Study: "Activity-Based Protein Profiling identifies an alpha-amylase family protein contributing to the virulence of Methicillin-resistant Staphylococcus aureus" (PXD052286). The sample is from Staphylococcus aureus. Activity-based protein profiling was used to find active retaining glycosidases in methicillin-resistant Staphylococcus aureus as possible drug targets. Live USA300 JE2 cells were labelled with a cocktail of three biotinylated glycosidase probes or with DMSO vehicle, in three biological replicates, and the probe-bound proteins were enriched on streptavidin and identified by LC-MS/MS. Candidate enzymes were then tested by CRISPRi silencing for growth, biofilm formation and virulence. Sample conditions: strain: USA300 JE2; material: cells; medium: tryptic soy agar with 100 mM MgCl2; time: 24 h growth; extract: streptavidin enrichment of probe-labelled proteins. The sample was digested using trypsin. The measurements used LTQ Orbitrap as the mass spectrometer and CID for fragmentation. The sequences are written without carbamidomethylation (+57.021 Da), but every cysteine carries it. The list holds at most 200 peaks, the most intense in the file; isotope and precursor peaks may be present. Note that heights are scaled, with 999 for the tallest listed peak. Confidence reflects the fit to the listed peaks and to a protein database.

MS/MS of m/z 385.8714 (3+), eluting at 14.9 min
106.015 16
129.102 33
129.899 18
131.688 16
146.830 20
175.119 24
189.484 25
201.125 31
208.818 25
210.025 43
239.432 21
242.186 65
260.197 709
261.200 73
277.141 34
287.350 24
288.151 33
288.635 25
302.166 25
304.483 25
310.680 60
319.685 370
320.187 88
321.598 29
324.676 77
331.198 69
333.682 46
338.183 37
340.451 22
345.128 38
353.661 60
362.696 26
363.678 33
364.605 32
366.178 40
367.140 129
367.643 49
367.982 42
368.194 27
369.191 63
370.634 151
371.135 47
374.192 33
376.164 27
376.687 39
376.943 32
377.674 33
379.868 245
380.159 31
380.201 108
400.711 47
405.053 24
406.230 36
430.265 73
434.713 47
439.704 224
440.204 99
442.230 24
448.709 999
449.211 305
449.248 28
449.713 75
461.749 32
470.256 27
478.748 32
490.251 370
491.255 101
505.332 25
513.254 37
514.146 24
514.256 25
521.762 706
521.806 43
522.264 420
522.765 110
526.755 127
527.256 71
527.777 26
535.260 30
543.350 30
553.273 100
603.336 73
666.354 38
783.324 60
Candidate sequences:
#1 LSHQSIDDLK (prob. 99%)
Precursor error: -0.7 ppm; Explained intensity: 66%; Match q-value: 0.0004; Organism: Staphylococcus aureus; Measured neutral mass: 1154.592 Da
Peak annotations: 129.102 = y1-H2O, 201.125 = b2, 242.186 = y2-H2O, 260.197 = y2, 261.200 = y2 13C, 277.141 = b5^2+, 324.676 = b6-H2O^2+, 333.682 = b6^2+, 338.183 = b3, 379.868 = p-H2O^3+, 380.201 = p-H2O^3+ 13C, 400.711 = y7-H2O^2+, 439.704 = b8-H2O^2+, 440.204 = b8-H2O^2+ 13C, 448.709 = b8^2+, 449.211 = b8^2+ 13C, 449.713 = b8^2+ 13C2, 490.251 = y4, 491.255 = y4 13C, 513.254 = y9-NH3^2+, 521.762 = y9^2+, 522.264 = y9^2+ 13C, 522.765 = y9^2+ 13C2, 535.260 = b5-H2O, 553.273 = b5, 603.336 = y5, 666.354 = b6